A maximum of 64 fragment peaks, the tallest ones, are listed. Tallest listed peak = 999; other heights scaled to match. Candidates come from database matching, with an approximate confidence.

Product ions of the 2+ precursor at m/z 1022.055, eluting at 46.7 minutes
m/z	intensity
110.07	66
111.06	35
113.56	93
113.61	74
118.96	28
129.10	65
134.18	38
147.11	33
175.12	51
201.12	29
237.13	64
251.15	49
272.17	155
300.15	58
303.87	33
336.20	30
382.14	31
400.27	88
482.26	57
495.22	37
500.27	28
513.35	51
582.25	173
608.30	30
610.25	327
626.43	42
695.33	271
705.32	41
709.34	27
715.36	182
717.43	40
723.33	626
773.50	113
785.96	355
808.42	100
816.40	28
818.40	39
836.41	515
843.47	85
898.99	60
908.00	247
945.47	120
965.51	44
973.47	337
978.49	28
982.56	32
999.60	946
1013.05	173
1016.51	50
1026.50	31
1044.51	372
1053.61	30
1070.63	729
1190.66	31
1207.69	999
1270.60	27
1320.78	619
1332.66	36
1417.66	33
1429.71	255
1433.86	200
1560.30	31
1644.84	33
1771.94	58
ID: LN[Deamidated]EDHLLHAPEFIIKPR - very high, 99%
Formula: C94H147N25O26
Bonds covered: 15 of 16
Protein match: Myomesin-1 (MYOM1, P52179)
Organism: Homo sapiens
Observed mass: 2042.095 Da
Order not fixed by the main ion series: P10-E11
Peak assignments: {"110.07": "Imm-H", "175.12": "y1", "201.12": "a2", "251.15": "internal-HL", "272.17": "y2", "382.14": "internal-EDH", "400.27": "y3", "495.22": "internal-EDHL", "513.35": "y4", "582.25": "a5", "610.25": "b5", "626.43": "y5", "695.33": "a6", "705.32": "b6-18", "709.34": "b12(2+)", "717.43": "y12(2+)", "723.33": "b6", "773.50": "y6", "785.96": "y13(2+)", "808.42": "a7", "818.40": "b7-18", "836.41": "b7", "843.47": "y14(2+)", "898.99": "y15-18(2+)", "908.00": "y15(2+)", "945.47": "a8", "965.51": "y16(2+)", "973.47": "b8", "982.56": "y8-17", "999.60": "y8", "1013.05": "precursor-18(2+)", "1016.51": "a9", "1026.50": "b9-18", "1044.51": "b9", "1053.61": "y9-17", "1070.63": "y9", "1190.66": "y10-17", "1207.69": "y10", "1270.60": "b11", "1320.78": "y11", "1417.66": "b12", "1433.86": "y12", "1771.94": "b15"}

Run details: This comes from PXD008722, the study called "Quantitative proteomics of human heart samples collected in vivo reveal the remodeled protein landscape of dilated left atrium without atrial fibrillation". The material is from Homo sapiens. Recorded for this sample: material: right atrium biopsy; clinical group: mitral valve regurgitation; fraction: 11. Digestion enzyme: trypsin. Fragmentation by HCD; spectra measured on Q Exactive.